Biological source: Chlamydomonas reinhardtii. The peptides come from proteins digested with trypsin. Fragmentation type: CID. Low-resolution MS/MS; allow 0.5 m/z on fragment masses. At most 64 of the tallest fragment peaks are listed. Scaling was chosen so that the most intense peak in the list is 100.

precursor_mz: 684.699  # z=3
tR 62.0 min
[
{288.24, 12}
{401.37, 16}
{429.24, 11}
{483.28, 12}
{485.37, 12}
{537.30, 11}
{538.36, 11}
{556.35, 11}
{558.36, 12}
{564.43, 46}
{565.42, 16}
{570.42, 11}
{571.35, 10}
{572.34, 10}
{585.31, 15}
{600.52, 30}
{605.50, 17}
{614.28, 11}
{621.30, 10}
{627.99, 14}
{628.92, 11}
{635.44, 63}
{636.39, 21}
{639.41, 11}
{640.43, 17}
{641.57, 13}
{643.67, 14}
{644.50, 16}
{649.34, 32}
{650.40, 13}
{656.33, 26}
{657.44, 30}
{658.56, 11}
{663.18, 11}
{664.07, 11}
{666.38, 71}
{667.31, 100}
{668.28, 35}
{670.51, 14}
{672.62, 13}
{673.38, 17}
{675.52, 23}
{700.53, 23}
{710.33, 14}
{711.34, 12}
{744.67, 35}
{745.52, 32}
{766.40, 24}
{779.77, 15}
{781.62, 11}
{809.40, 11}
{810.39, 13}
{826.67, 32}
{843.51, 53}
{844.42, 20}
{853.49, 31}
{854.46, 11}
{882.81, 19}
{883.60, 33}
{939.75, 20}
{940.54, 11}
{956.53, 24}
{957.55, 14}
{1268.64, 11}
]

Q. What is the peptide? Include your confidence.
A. LPFSEVAVINESMAYLLR
Confidence: confident, 99%

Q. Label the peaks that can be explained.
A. [(288.24, "y2"), (401.37, "y3"), (564.43, "y4"), (635.44, "y5"), (766.40, "y6"), (853.49, "y7"), (605.50, "y10++"), (673.38, "b6"), (843.51, "b8"), (956.53, "b9"), (600.52, "b11++"), (744.67, "b14++"), (826.67, "b15++"), (939.75, "b17++"), (556.35, "b5-H2O"), (1268.64, "b12-H2O"), (700.53, "b13-H2O++"), (565.42, "y4 13C"), (636.39, "y5 13C"), (844.42, "b8 13C"), (854.46, "y7 13C"), (957.55, "b9 13C")]